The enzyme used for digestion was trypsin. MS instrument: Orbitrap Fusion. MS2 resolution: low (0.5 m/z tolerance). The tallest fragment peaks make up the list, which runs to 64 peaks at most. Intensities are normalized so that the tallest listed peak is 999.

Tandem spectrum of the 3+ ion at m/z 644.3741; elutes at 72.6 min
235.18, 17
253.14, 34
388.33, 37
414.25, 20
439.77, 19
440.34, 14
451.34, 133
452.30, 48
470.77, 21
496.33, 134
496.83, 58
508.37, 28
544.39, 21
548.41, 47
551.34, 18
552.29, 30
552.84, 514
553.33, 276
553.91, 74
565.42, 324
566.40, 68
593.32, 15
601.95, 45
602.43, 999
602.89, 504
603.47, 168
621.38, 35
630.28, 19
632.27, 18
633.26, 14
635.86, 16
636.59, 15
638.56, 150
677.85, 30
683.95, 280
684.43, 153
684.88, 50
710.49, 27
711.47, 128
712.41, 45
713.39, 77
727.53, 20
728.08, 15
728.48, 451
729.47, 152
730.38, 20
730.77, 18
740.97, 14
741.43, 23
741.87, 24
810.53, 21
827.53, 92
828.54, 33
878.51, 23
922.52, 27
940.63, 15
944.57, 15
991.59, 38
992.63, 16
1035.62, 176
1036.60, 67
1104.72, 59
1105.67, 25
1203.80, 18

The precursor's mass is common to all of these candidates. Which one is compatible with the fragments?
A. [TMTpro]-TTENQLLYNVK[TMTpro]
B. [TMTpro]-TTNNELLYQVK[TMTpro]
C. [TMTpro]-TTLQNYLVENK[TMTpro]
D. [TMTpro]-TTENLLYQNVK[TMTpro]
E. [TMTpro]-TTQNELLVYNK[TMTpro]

Option: E; peptide: [TMTpro]-TTQNELLVYNK[TMTpro].

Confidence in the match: near certain, 99%
Ions assigned:
414.25  y4^2+
451.34  y1
452.30  y1 iso1
470.77  y5^2+
496.33  b6^2+
548.41  y2-17
552.84  b7^2+
565.42  y2
566.40  y2 iso1
602.43  b8^2+
638.56  p-18^3+
683.95  b9^2+
710.49  y3-18
711.47  y3-17
712.41  y3-17 iso1
728.48  y3
729.47  y3 iso1
810.53  y4-17
827.53  y4
828.54  y4 iso1
878.51  b5
940.63  y5
991.59  b6
992.63  b6 iso1
1104.72  b7
1105.67  b7 iso1
1203.80  b8